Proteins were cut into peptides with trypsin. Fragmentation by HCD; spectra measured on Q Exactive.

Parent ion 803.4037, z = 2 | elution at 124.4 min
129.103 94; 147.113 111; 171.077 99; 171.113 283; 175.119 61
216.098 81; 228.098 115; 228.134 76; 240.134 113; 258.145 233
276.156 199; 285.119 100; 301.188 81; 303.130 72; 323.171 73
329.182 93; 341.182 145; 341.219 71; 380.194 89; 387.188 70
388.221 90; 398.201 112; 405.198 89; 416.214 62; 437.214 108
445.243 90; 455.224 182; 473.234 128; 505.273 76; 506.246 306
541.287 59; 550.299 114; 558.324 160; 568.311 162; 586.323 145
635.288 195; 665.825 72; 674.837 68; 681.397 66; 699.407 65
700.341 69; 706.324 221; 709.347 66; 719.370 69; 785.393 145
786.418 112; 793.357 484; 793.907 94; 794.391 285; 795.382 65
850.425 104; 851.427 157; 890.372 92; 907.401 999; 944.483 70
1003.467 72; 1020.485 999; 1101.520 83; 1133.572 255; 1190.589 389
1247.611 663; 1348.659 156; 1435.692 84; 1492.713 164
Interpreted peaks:
  147.113 y(1)
  276.156 y(2)
  405.198 y(3)
  506.246 y(4)
  635.288 y(5)
  706.324 y(6)
  793.357 y(7)
  907.401 y(8)
  1020.485 y(9)
  1133.572 y(10)
  1190.589 y(11)
  1247.611 y(12)
  1348.659 y(13)
  674.837 y(13)^2+
  1435.692 y(14)
  1492.713 y(15)
  171.113 b(2)
  258.145 b(3)
  416.214 b(5)
  473.234 b(6)
  586.323 b(7)
  699.407 b(8)
  129.103 y(1)-H2O
  387.188 y(3)-H2O
  890.372 y(8)-NH3
  1003.467 y(9)-NH3
  665.825 y(13)-H2O^2+
  709.347 y(14)-H2O^2+
  240.134 b(3)-H2O
  341.182 b(4)-H2O
  398.201 b(5)-H2O
  455.224 b(6)-H2O
  568.311 b(7)-H2O
  681.397 b(8)-H2O
  388.221 a(5)
  445.243 a(6)
  558.324 a(7)
  794.391 p-H2O^2+
  216.098 int(TGG)
  228.134 int(LN)
  303.130 int(GSTG)
  329.182 int(TGGL)
  341.219 int(LLN)
Possible sequences: {"IGSTGGLLNSAETEEK": "fair, 75%", "LGSTGGLLNSAETEEK": "speculative, 25%"}
Precursor neutral mass: 1604.793 Da